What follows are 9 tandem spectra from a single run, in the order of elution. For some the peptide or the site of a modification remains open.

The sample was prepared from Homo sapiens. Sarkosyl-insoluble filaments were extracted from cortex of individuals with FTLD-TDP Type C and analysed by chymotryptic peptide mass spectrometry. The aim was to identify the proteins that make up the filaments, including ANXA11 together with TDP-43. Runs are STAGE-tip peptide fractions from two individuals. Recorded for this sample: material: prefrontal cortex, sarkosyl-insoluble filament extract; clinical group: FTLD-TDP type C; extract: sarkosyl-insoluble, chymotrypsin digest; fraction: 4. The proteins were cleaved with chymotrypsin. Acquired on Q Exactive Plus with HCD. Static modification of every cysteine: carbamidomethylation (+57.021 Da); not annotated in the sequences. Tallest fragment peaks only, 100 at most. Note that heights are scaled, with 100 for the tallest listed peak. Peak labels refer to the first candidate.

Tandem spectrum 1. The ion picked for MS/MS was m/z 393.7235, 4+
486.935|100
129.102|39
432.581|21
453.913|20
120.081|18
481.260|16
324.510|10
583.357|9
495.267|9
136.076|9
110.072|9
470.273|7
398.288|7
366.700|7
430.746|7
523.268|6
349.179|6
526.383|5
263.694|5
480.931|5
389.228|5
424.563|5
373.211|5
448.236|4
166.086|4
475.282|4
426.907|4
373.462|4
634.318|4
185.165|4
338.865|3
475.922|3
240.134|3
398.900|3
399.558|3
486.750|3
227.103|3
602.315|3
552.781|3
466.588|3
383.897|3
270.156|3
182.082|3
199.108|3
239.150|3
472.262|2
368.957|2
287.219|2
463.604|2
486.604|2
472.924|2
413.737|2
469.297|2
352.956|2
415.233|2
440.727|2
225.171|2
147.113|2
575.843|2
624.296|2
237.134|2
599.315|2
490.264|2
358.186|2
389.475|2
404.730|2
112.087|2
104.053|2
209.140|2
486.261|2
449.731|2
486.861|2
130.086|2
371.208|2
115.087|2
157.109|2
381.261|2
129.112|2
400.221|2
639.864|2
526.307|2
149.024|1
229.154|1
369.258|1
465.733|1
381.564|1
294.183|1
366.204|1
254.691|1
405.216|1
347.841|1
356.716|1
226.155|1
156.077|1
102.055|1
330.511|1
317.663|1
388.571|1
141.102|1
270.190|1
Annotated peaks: 102.06: imm(E) | 110.07: imm(H) | 112.09: imm(R-NH3) | 129.11: imm(R) | 136.08: imm(Y) | 182.08: y1+ | 185.17: a2+ | 226.16: b4-NH3++ | 330.51: y7+++ | 358.19: y5-NH3++ | 366.70: y5++ | 369.26: b3+ | 430.75: y6++ | 453.91: y10+++ | 470.27: int. VRVD | 486.26: y7-H2O++ | 486.75: y7-NH3++ | 486.94: y11+++ | 495.27: y7++ | 552.78: y8++ | 583.36: b5+ | 602.32: y9++
Suggested sequence: LVRVDEKHRRTY
P(correct): 95%
Modifications: none | Molecular formula: C68H114N24O19 | Explained intensity: 41% | Bonds covered: 8 of 11 | From protein: Hydroxymethylglutaryl-CoA synthase, cytoplasmic (HMGCS1, Q01581)

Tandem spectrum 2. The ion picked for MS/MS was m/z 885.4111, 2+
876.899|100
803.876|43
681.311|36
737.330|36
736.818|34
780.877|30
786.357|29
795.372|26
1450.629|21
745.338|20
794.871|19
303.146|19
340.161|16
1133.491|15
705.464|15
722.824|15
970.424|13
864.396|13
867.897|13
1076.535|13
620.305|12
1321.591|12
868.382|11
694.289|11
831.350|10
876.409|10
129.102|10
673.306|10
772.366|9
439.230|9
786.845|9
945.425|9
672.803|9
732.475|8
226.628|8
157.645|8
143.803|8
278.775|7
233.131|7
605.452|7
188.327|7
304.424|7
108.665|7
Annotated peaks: 303.15: b2-NH3+ | 340.16: int. PNQ | 439.23: int. PNQV | 620.31: y5+ | 672.80: b10-NH3++ | 673.31: b10-NH3++ 13C | 681.31: b10++ | 694.29: b5+ | 736.82: b11-NH3++ | 745.34: b11++ | 786.36: b12-NH3++ | 794.87: b12++ | 795.37: y12-NH3++ | 803.88: y12++ | 831.35: b6+ | 876.41: prec-H2O++ | 876.90: prec-NH3++ | 970.42: b7-NH3+ | 1076.54: y8+ | 1133.49: b8-NH3+ | 1321.59: y10+ | 1450.63: y11+
Suggested sequence: YRENMHRYPNQVY
P(correct): 99%
Modifications: none | Molecular formula: C78H112N24O22S | Explained intensity: 67% | Bonds covered: 9 of 12 | From protein: Major prion protein (PRNP, P04156)

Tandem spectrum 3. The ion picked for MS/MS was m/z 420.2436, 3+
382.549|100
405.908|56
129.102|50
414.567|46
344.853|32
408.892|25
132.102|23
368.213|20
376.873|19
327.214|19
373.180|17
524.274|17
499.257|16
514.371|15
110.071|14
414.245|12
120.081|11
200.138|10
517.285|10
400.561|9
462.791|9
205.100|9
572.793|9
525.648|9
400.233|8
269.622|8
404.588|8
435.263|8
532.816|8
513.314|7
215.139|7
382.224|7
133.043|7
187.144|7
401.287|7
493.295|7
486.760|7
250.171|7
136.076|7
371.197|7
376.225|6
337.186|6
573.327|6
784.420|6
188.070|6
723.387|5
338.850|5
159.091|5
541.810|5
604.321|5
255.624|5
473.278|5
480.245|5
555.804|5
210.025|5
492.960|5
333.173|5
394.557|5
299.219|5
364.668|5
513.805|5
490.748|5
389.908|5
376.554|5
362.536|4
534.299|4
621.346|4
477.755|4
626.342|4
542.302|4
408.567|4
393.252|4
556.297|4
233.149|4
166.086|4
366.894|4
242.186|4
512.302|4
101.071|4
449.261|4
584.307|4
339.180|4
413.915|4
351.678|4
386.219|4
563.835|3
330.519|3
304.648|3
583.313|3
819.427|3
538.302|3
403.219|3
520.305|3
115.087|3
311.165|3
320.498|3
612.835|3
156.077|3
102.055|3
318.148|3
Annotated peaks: none made
Suggested sequence: not identified

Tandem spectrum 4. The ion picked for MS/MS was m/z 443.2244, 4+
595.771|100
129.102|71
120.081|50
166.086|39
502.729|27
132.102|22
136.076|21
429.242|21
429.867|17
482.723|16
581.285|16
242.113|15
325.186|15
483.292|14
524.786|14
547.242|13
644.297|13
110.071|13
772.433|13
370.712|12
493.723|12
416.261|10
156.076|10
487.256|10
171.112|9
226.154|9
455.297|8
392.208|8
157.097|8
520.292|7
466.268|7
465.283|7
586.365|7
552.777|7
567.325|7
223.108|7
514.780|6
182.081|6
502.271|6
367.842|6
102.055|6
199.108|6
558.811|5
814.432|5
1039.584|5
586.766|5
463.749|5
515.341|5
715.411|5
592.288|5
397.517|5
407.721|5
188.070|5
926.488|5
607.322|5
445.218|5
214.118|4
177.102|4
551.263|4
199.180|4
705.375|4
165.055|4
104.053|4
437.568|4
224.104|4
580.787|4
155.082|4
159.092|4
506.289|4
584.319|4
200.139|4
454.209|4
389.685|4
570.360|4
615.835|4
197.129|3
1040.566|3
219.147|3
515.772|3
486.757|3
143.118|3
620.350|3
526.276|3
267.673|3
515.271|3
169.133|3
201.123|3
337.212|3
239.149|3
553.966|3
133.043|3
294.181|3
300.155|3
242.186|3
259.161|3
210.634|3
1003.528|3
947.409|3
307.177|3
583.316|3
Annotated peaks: 102.06: imm(E) | 104.05: imm(M) | 159.09: imm(W) | 224.10: int. PGS-H2O | 242.11: int. PGS | 242.19: b2+ | 397.52: y10+++ | 429.87: y11+++ | 455.30: a5+ | 465.28: b5-H2O+ | 466.27: b5-NH3+ | 482.72: y8++ | 483.29: b5+ | 547.24: y9++ | 586.77: y10-H2O++ | 595.77: y10++ | 644.30: y11++ | 947.41: y8-NH3+
Suggested sequence: KIPGSPPESMGRGRDW
P(correct): 90%
Modifications: none | Molecular formula: C76H120N24O23S | Explained intensity: 27% | Bonds covered: 5 of 15 | From protein: Rab GDP dissociation inhibitor beta (GDI2, P50395)

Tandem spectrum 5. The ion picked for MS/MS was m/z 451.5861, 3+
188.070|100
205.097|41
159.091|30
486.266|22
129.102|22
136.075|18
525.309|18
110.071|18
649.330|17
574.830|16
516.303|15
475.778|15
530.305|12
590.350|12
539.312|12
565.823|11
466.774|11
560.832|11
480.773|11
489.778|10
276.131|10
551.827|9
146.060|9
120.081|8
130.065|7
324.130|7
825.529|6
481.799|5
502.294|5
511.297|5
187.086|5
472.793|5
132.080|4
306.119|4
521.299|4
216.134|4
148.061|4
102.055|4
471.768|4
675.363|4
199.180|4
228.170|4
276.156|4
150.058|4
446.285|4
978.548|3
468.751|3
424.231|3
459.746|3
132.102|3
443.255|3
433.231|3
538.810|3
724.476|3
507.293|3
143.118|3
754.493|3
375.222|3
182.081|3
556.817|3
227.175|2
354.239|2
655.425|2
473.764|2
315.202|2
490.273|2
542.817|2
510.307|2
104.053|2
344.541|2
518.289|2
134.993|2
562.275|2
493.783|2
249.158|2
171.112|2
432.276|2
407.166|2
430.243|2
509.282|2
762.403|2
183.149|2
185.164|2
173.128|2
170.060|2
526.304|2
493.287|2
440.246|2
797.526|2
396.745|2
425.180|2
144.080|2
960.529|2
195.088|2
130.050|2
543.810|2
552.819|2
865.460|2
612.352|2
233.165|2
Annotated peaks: 102.06: a1+ | 110.07: imm(H) | 159.09: imm(W) | 187.09: y1-H2O+ | 205.10: y1+ | 276.13: y2+ | 306.12: b3-H2O+ | 324.13: b3+ | 407.17: b4-H2O+ | 424.23: b8-H2O++ | 425.18: b4+ | 433.23: b8++ | 480.77: b9-H2O++ | 489.78: b9++ | 530.31: b10-H2O++ | 539.31: b10++ | 565.82: b11-H2O++ | 574.83: b11++ | 612.35: y11++ | 865.46: b8+ | 960.53: b9-H2O+ | 978.55: b9+
Suggested sequence: EGHTKRVGIVAW
P(correct): 98%
Modifications: none | Molecular formula: C61H97N19O16 | Explained intensity: 31% | Bonds covered: 7 of 11 | From protein: Coronin-1A (CORO1A, P31146)

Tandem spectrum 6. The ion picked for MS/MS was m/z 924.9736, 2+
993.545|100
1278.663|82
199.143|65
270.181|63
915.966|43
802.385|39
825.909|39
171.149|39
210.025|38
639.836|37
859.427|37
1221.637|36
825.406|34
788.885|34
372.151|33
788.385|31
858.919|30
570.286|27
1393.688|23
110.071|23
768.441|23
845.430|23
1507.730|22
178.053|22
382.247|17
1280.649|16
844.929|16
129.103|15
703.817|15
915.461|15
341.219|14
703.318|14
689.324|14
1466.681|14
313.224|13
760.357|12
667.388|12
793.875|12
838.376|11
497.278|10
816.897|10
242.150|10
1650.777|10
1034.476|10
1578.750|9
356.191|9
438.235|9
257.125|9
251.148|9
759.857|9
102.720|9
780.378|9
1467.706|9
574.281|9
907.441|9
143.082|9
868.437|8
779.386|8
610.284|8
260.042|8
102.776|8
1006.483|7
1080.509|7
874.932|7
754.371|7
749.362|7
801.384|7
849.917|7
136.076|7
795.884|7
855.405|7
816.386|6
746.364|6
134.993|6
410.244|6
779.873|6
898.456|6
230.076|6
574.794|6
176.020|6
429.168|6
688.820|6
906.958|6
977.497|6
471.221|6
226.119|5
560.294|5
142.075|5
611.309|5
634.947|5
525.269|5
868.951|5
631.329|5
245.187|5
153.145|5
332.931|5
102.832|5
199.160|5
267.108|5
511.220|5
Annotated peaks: none made
Suggested sequence: none found

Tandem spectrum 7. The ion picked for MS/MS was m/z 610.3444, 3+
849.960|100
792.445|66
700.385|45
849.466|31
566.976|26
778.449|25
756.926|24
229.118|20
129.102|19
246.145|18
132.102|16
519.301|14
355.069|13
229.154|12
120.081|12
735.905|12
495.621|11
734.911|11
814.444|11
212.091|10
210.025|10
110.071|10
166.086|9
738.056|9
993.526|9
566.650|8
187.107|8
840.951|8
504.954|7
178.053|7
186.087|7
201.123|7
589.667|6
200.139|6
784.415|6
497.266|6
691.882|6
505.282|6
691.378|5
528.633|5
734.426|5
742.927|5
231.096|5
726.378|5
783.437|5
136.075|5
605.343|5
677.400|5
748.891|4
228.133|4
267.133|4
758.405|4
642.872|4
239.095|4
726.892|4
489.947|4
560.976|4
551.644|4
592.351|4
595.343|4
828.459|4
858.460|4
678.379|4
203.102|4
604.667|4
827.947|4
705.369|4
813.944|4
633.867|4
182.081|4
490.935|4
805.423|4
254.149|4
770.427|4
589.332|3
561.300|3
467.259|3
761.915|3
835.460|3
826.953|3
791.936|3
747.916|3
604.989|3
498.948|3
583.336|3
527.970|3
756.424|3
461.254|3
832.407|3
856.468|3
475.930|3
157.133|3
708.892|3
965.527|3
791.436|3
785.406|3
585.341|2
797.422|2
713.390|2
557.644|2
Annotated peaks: 132.10: y1+ | 203.10: a2+ | 228.13: y2-H2O+ | 229.12: y2-NH3+ | 231.10: b2+ | 246.15: y2+ | 592.35: b11++ | 604.67: prec-NH3+++ | 633.87: b12-H2O++ | 642.87: b12++ | 691.38: b13-H2O++ | 691.88: b13-H2O++ 13C | 700.39: b13++ | 747.92: b14-H2O++ | 756.93: b14++ | 783.44: b15-H2O++ | 792.45: b15++ | 840.95: b16-NH3++ | 849.47: b16++
Suggested sequence: TESARIARGKITDLANL
P(correct): 90%
Modifications: none | Molecular formula: C77H137N25O26 | Explained intensity: 32% | Bonds covered: 7 of 16 | From protein: Glutamine amidotransferase-like class 1 domain-containing protein 3, mitochondrial (GATD3, P0DPI2)

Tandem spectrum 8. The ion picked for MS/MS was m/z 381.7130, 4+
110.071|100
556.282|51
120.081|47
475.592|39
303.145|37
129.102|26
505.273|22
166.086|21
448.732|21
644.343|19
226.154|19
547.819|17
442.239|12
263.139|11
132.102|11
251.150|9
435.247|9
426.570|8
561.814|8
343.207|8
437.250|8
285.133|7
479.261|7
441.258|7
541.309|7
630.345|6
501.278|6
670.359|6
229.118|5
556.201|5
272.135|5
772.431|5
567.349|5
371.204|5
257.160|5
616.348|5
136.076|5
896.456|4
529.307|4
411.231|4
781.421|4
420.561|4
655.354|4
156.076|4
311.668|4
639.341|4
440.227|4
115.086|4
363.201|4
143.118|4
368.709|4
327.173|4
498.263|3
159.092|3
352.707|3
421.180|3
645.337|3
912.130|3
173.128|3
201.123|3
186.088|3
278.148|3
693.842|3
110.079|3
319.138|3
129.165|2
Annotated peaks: 110.07: imm(H) | 120.08: imm(F) | 166.09: y1+ | 186.09: int. AN | 201.12: int. DI-CO | 226.15: int. PK | 229.12: int. DI | 251.15: int. IH | 272.14: int. DR | 285.13: y2-H2O+ | 303.15: y2+ | 343.21: a3+ | 371.20: b3+ | 411.23: int. ANPK | 435.25: y7++ | 437.25: y11+++ | 441.26: int. RVAN | 442.24: int. DRVA | 475.59: y12+++ | 479.26: int. DIIH | 498.26: b9++ | 529.31: y4+ | 541.31: b5+ | 567.35: int. PKDII | 644.34: y5+ | 655.35: b6+ | 772.43: y6+
Suggested sequence: VDRVANPKDIIHF
P(correct): 99%
Modifications: none | Molecular formula: C69H110N20O19 | Explained intensity: 58% | Bonds covered: 10 of 12 | From protein: Double-strand break repair protein MRE11 (MRE11, P49959)

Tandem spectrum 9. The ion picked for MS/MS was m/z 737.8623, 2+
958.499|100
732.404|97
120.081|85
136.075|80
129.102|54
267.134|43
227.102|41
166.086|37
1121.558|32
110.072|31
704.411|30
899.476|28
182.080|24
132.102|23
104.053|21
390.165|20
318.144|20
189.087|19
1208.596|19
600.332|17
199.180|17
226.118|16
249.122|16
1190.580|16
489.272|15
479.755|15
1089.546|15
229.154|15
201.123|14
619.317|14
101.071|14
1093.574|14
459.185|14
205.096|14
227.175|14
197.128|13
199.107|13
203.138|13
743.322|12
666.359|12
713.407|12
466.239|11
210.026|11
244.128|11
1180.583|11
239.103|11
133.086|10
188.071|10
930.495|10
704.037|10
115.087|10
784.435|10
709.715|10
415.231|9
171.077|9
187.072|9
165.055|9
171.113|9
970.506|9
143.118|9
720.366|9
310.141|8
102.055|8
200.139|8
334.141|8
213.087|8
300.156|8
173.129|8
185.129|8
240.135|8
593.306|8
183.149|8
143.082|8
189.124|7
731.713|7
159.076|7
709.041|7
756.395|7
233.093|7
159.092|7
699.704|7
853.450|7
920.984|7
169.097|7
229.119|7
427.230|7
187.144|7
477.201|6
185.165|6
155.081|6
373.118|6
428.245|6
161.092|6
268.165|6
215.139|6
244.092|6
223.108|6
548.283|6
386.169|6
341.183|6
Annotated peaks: 102.06: imm(E) | 120.08: imm(F) | 136.08: imm(Y) | 166.09: y1+ | 249.12: y2-H2O+ | 267.13: y2+ | 300.16: int. DAL | 390.17: int. PEY | 415.23: b7++ | 477.20: int. PEYS | 479.76: b8++ | 548.28: b4+ | 619.32: b5+ | 704.41: a6+ | 732.40: b6+ | 743.32: y6+ | 958.50: b8+ | 1093.57: a9+ | 1121.56: b9+ | 1190.58: b10-H2O+ | 1208.60: b10+
Suggested sequence: YLRDALPEYSTF
P(correct): 99%
Modifications: none | Molecular formula: C69H99N15O21 | Explained intensity: 42% | Bonds covered: 8 of 11 | From protein: Large ribosomal subunit protein bL19m (MRPL19, P49406)